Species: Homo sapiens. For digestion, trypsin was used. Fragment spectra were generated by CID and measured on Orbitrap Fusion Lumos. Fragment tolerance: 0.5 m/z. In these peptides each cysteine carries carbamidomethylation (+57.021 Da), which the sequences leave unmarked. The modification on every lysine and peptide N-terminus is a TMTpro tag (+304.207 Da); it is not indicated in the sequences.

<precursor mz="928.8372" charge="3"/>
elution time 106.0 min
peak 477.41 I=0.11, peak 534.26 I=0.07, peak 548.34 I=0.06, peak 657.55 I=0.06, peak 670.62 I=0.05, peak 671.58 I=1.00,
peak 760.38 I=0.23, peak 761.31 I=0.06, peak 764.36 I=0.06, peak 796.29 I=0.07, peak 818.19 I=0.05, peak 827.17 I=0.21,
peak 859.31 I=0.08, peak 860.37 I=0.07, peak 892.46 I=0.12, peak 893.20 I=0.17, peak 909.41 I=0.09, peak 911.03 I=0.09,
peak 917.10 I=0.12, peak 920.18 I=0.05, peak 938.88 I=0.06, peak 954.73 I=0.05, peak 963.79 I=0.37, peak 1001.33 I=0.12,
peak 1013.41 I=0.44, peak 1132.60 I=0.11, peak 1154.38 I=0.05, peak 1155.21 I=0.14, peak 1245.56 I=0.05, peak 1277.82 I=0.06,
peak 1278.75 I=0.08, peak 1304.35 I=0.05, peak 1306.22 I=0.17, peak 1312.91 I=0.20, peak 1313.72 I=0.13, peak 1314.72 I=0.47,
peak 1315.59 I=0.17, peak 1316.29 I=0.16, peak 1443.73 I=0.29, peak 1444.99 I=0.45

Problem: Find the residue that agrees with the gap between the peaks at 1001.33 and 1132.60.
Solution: The peaks are 131.27 apart, matching methionine (M) with residue mass 131.04.

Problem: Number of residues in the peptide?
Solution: Length: 20 residues.

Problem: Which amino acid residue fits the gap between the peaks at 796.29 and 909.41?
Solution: Observed 113.12, residue mass 113.08, matched to leucine or isoleucine (L/I).

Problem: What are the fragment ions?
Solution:
534.26,y4
760.38,y6 +PE
859.31,y7 +V
1001.33,y9 +AA
1132.60,y10 +M
1245.56,y11 +L
1443.73,y13 +PT
938.88,y14(2+) +K
477.41,b2 +GD
796.29,b5 +TSM
909.41,b6 +L
671.58,b7(2+) +K
827.17,b10(2+) +PTL
892.46,b11(2+) +M
963.79,b13(2+) +AA
1013.41,b14(2+) +V
818.19,b10-18(2+)
954.73,b13-18(2+)
761.31,y6 isotope

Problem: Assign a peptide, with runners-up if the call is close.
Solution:
* GDTSMLKPTLMAAVPEIMDR, secure, 99%

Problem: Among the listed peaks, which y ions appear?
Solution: y4, y6, y7, y9, y10, y11, y13 and y14.

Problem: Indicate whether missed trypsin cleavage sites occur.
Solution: No.

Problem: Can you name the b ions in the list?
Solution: b2, b5, b6, b7, b10, b11, b13 and b14.

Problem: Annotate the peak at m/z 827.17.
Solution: m/z 827.17 represents b10(2+), namely the first 10 residues (GDTSMLKPTL), charge 2+.